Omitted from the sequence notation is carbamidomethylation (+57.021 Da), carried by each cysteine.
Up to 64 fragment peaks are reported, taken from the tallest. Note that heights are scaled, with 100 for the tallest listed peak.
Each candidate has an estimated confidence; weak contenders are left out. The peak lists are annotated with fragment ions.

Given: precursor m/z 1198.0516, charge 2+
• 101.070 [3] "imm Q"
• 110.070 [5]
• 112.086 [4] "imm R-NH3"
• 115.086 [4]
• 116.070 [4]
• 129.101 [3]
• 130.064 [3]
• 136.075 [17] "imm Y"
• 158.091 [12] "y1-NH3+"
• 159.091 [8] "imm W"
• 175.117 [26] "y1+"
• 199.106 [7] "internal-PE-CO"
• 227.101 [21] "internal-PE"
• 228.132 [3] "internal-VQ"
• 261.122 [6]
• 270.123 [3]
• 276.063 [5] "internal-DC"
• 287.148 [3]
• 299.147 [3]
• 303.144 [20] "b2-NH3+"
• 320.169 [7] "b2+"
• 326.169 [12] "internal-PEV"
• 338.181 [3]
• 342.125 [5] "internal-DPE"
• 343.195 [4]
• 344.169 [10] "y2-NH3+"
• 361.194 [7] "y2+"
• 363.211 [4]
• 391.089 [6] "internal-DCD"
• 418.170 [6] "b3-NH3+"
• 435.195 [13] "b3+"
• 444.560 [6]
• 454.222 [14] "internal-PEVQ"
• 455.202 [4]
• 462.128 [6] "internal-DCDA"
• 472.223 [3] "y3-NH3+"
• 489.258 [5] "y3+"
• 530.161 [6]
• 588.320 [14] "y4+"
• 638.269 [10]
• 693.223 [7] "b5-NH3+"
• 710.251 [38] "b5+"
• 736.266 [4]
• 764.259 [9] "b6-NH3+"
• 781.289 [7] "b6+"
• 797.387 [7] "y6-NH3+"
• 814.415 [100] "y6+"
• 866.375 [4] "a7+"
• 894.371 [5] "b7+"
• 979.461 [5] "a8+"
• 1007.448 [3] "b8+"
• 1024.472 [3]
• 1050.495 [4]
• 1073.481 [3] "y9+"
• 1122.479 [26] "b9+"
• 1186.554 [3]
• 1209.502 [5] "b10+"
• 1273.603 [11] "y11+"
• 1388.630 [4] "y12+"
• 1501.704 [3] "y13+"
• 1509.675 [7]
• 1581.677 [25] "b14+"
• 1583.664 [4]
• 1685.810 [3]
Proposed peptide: YRDCDAILDSLGSDPEVQWR
Probability correct: 0.99
Also possible: -
Calculated monoisotopic mass: 2394.0910 Da | Mass error: -1.0 ppm | Backbone bonds with an ion: 14 of 19 | Organism: Clonorchis sinensis | Neutral mass: 2394.089 Da | Order not fixed by the main ion series: Y1-R2, C4-D5, G12-D14, P15-E16

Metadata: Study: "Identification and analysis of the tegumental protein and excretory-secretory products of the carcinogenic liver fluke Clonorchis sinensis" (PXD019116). The study covers Rattus norvegicus and Clonorchis sinensis. Recorded for this sample: time: adult stage. The enzyme used for digestion was trypsin. Mass spectrometer: LTQ Orbitrap Elite.